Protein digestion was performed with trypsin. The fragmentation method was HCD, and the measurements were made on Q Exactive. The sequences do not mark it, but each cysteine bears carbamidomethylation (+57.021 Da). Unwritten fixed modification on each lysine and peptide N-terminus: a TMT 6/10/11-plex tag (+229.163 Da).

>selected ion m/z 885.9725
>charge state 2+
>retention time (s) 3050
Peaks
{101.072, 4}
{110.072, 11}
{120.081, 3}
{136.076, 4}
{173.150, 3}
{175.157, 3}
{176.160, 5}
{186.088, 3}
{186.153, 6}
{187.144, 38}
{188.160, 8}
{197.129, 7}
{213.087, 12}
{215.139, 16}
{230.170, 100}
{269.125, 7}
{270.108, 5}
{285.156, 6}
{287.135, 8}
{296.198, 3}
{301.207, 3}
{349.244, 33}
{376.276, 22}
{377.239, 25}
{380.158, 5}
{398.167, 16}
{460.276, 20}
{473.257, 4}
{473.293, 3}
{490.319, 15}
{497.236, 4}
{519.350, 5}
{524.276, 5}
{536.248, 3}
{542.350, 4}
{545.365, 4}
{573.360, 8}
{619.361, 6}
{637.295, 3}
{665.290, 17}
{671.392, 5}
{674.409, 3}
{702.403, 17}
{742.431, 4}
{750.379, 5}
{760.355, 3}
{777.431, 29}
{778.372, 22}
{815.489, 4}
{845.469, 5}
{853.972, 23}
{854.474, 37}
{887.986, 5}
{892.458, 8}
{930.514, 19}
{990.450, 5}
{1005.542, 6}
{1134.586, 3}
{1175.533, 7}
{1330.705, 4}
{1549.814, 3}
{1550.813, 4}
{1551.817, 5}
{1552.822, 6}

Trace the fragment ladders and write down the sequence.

Charge 2+ and m/z 885.9725 put the neutral mass of the precursor at 1769.930 Da.

y series, C-terminal residue first, counted from water plus a proton (19.018):
y1 376.276: +357.258 = K(+229.16)
y2 490.319: +114.043 = N
y3 619.361: +129.042 = E
y5 777.431: +158.070 = possibly A + S, or G + T (order not shown)
y6 892.458: +115.027 = D
y7 1005.542: +113.084 = L/I
y8 1134.586: +129.044 = E
The gap from the last y ion to the whole peptide (MH+) is 636.35, which corresponds to an open gap

From a start of one proton (1.007), the b ions read from the N-terminal end:
b1 377.239: +376.232 = F with the terminal +229.16
b2 524.276: +147.037 = M(+15.99)

b 524.276 plus y 1134.586 differs from the neutral mass plus two protons by 113.08 = L/I

So far the sequence reads FM[Oxidation]LELD{158.070}ENK, with masses in place of the unread parts. Read L as L or I.

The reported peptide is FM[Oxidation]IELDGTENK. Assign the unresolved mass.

Gap 158.070 -> GT (158.069)
Its calculated mass is 1769.928 Da, and the precursor gives 1769.930.

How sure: high
Marked peaks: 120.081 = imm F; 230.170 = tag ion; 349.244 = a1; 376.276 = y1; 377.239 = b1; 460.276 = b2-CH4SO; 473.293 = y2-NH3; 490.319 = y2; 524.276 = b2; 573.360 = b3-CH4SO; 619.361 = y3; 702.403 = y4-H2O; 777.431 = y5; 815.489 = b5-CH4SO; 853.972 = parent-CH4SO++; 854.474 = parent-CH4SO++ iso1; 892.458 = y6; 930.514 = b6-CH4SO; 1005.542 = y7; 1134.586 = y8; 1330.705 = y10-CH4SO